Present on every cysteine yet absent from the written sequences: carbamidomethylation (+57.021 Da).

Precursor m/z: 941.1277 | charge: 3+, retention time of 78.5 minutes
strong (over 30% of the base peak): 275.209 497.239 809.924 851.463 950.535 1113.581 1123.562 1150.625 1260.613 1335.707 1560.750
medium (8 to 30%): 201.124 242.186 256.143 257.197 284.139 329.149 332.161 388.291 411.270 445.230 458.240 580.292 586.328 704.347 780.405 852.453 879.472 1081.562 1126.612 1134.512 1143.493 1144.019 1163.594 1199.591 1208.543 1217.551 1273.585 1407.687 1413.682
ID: no reliable match

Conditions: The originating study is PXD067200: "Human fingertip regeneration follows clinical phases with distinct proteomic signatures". The analysed material came from Homo sapiens. Wound fluid proteins separated by gel; gel regions excised, reduced, alkylated, in-gel trypsin digested; retention time peptide standards spiked; nano-LC with trap column, 90 min gradient; Q Exactive HF data-dependent acquisition, label-free. Conditions of this sample: material: wound fluid; clinical group: fingertip amputation wound; treatment: silicone finger cap. Cleaved with trypsin. Run on Q Exactive HF.